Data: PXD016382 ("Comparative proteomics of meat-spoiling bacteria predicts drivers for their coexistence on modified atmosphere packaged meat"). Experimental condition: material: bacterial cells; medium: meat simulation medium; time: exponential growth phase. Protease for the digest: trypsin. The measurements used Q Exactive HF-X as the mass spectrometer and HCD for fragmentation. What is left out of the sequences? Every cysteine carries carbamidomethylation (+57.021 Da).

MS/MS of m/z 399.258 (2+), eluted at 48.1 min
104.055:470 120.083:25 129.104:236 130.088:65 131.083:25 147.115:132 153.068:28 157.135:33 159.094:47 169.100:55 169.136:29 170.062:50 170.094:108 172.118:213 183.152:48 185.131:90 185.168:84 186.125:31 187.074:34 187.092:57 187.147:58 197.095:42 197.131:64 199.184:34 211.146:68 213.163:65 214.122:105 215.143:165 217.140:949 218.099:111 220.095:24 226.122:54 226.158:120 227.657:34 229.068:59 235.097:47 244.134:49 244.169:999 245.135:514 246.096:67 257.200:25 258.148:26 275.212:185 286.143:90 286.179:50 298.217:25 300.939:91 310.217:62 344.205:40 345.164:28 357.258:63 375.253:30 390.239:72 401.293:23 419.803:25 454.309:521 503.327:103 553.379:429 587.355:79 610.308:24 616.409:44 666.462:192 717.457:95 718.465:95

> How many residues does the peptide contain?
7 residues in total.

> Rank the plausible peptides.
MLVPLPK
Est. probability: 0.98
Other possibilities: none

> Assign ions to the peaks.
- y2, 244.169
- a2, 217.140
- y4, 454.309
- b2, 245.135
- immonium M, 104.055
- y5, 553.379
- y1-H2O, 129.104
- y6, 666.462
- y1, 147.115
- y2-H2O, 226.158
- LV-CO internal, 185.168
- PL internal, 211.146
- y1-NH3, 130.088
- LV internal, 213.163
- VP internal, 197.131
- y3, 357.258
- LVP internal, 310.217
- PL-CO internal, 183.152
- b3, 344.205
- y4²⁺, 227.657
- VP-CO internal, 169.136

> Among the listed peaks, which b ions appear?
b2 and b3.

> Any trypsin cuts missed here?
No missed cleavages.